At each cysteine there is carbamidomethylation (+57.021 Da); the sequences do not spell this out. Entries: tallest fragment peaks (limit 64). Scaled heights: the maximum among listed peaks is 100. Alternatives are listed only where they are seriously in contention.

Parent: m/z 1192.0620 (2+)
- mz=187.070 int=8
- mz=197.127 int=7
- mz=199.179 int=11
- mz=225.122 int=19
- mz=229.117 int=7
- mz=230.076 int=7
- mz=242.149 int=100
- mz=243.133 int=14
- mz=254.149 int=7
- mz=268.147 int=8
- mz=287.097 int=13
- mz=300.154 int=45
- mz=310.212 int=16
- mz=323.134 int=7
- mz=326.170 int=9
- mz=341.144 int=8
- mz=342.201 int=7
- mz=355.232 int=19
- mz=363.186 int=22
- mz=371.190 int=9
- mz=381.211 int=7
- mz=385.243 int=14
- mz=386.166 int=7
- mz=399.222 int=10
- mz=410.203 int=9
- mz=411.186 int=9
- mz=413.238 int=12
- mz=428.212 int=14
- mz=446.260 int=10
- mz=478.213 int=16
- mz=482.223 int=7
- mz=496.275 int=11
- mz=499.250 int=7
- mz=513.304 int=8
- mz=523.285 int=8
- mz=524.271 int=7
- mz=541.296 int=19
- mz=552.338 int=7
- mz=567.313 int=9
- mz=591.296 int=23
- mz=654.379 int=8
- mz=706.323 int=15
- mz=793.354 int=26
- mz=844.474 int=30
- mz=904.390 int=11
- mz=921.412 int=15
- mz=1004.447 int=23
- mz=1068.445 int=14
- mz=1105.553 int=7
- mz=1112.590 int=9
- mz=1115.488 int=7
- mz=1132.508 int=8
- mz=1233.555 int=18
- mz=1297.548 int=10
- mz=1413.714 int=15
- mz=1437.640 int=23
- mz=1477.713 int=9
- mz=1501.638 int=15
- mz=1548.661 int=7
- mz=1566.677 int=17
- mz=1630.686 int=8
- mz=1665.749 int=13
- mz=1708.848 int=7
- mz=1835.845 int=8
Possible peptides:
1) LQIEGIVEGFTQM(ox)QSDLDSEK (confidence 99%)
PTMs: oxidation on M13 | Elemental formula: C101H163N25O39S | Calculated mass: 2382.1261 Da | Precursor error: -7.0 ppm | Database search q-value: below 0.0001 | From protein: Caldesmon (Fjoh_4622, A5FB05) | Residues: 347-367
Fragment assignments: 187.070 internal EG, 225.122 b2-NH3, 229.117 internal VE, 242.149 b2, 243.133 internal IE, 300.154 internal IEG, 342.201 internal IVE, 355.232 b3, 363.186 y3, 371.190 internal QIE, 399.222 internal EGIV, 413.238 internal IEGI, 428.212 internal QIEG, 478.213 y4, 513.304 a5, 523.285 b5-H2O, 524.271 b5-NH3, 541.296 b5, 591.296 y5, 654.379 b6, 706.323 y6, 793.354 y7, 904.390 y8-NH3, 921.412 y8, 1004.447 y9-CH4SO, 1068.445 y9, 1132.508 y10-CH4SO, 1233.555 y11-CH4SO, 1297.548 y11, 1437.640 y13-CH4SO, 1501.638 y13, 1566.677 y14-CH4SO, 1630.686 y14, 1665.749 y15-CH4SO

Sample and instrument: Species of origin: Flavobacterium johnsoniae UW101. Sample details: strain: UW101; material: soluble fraction; extract: SDS-PAGE gel bands, trypsin digest. enzyme=trypsin. Acquisition was done on Orbitrap Fusion Lumos.